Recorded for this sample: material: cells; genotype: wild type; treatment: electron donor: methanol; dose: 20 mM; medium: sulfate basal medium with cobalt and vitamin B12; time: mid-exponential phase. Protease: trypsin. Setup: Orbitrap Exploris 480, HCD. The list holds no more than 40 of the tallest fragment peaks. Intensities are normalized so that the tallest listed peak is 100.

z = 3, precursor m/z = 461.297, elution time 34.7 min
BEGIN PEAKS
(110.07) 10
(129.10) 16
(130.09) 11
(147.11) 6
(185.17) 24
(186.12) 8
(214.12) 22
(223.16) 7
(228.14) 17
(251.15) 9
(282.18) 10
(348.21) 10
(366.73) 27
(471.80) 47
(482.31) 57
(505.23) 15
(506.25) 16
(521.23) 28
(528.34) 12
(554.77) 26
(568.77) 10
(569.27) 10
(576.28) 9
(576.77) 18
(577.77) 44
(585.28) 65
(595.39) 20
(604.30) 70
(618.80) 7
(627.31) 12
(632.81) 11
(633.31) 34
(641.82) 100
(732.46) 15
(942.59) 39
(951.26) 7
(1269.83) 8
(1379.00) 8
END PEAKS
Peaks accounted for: {"y(4)": 482.31, "y(8)++": 471.80, "y(8)": 942.59, "y(6)++": 366.73, "y(5)": 595.39, "b(2)": 228.14, "y(6)": 732.46, "y(9)++": 528.34, "imm H": 110.07}
Likeliest peptide: INVLPLHIPPLR (confidence 50%); LNVIPLHLPPLR (confidence 50%)
These differ only by I and L, which have the same mass.
Precursor neutral mass: 1380.869 Da